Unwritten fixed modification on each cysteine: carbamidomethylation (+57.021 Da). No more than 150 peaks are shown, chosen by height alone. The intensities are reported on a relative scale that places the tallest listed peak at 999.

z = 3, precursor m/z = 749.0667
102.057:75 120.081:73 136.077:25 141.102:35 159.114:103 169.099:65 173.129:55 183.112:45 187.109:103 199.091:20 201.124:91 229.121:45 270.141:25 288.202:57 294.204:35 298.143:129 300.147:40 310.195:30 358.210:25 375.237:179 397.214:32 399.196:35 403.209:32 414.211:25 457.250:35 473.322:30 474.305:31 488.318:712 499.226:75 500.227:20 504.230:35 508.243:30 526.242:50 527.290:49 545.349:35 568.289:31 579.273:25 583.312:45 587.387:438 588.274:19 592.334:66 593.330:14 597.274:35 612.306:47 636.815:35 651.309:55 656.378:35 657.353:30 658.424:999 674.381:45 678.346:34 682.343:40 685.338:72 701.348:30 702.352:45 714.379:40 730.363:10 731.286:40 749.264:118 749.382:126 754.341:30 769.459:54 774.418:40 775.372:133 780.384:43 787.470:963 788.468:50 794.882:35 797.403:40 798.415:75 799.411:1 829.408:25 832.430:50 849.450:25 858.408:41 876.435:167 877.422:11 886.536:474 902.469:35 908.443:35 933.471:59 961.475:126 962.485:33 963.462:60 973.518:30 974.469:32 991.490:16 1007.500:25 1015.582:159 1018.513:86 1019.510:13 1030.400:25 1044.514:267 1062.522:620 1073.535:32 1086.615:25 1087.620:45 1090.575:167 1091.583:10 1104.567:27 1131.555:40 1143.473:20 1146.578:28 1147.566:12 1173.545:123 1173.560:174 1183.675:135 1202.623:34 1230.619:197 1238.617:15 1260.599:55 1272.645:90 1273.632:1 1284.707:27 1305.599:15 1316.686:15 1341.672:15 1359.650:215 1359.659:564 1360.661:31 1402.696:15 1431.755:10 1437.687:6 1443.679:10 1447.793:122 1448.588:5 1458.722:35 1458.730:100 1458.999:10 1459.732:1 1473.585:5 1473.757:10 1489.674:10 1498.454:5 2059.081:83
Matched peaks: y2+ (288.202); y3+ (375.237); y4+ (488.318); y5+ (587.387); y6+ (658.424); y7+ (787.470); y8+ (886.536); y9+ (1015.582); y10+ (1086.615); y11+ (1183.675); y11++ (592.334); y12+ (1284.707); y13+ (1447.793); y15++ (849.450); y18+ (2059.081); b2+ (187.109); b6+ (685.338); b7+ (798.415); b8+ (961.475); b9+ (1062.522); b11+ (1230.619); b12+ (1359.659); b13+ (1458.730); y3-NH3+ (358.210); y7-H2O+ (769.459); b2-H2O+ (169.099); b9-H2O+ (1044.514); b12-H2O+ (1341.672); a2+ (159.114); a11+ (1202.623); int. IS-CO (173.129); int. IS-H2O (183.112); int. IS (201.124); int. YHL (414.211); int. PTYHLY (775.372); E immonium (102.057); Y immonium (136.077); y7+ isotope (788.468); b7+ isotope (799.411); b8+ isotope (962.485); b12+ isotope (1360.661); b13+ isotope (1459.732)
Candidate: VSPTYHLYTPAEVEAVISRL (confidence 0.99)
Chemical formula: C103H161N25O31; Precursor error: -0.3 ppm; Share of listed intensity explained: 65%; Bonds covered: 15 of 19; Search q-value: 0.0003; Source protein: Proteasome subunit alpha type (E5676_scaffold302G00380, A0A5A7TPN9); Residues: 218-237; Organism: Cucumis melo; Measured neutral mass: 2244.178 Da; Residues whose order the peaks leave open: V1-S2, P3-Y5, R19-L20

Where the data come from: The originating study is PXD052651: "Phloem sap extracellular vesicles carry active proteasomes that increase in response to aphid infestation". Derived from Cucumis melo var. momordica. Experimental condition: material: phloem sap extracellular vesicles. The protease used was trypsin. MS used: TripleTOF 5600.